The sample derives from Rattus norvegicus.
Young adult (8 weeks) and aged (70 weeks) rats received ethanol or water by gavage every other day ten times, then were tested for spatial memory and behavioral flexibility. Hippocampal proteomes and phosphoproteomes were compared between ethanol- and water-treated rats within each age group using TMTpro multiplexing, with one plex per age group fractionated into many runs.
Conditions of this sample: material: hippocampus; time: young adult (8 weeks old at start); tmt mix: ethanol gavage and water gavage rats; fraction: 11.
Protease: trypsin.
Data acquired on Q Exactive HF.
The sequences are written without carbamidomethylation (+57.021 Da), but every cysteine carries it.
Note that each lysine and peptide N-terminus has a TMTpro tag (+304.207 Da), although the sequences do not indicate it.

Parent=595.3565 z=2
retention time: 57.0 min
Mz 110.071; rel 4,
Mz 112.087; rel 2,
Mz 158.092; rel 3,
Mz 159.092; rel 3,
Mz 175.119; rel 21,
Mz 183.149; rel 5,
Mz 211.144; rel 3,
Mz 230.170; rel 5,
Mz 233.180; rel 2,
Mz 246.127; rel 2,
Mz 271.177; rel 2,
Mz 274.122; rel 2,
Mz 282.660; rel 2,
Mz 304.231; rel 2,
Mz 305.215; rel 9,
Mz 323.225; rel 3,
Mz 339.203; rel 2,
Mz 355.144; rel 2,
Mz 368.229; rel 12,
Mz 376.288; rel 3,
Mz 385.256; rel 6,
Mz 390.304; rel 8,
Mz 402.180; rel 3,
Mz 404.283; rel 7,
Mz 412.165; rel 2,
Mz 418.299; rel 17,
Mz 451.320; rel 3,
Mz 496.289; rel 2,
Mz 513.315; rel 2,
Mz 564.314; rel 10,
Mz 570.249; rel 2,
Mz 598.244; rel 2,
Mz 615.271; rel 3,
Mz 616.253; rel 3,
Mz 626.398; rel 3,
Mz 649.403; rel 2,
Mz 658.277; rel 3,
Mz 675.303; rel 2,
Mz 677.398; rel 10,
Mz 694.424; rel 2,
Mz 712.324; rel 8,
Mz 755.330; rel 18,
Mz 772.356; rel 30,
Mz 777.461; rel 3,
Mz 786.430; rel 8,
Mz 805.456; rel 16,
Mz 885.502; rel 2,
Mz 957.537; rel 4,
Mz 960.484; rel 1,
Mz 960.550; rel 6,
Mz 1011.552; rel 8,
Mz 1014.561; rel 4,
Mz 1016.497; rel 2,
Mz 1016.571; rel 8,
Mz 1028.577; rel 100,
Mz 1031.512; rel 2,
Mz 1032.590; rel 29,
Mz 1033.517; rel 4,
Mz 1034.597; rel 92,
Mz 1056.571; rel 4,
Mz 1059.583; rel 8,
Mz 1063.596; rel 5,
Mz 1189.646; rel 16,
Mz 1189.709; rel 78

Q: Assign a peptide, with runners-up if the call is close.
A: VCLQPIR (very strong)

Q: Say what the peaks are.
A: 1189.709 = precursor+, 175.119 = y1+, 805.456 = b4+, 368.229 = y3-NH3+, 677.398 = b3+, 564.314 = b2+, 305.215 = whole tag, 786.430 = y6+, 404.283 = b1+, 385.256 = y3+, 777.461 = a4+, 158.092 = y1-NH3+, 626.398 = y5+, 376.288 = a1+, 649.403 = a3+, 271.177 = y2-NH3+, 496.289 = y4-NH3+, 112.087 = immonium R-NH3, 513.315 = y4+

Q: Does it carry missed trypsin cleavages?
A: No.

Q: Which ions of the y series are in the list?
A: y1, y3, y4, y5 and y6.

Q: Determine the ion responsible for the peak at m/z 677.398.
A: m/z 677.398: b3+, the first 3 residues (VCL), charge 1+.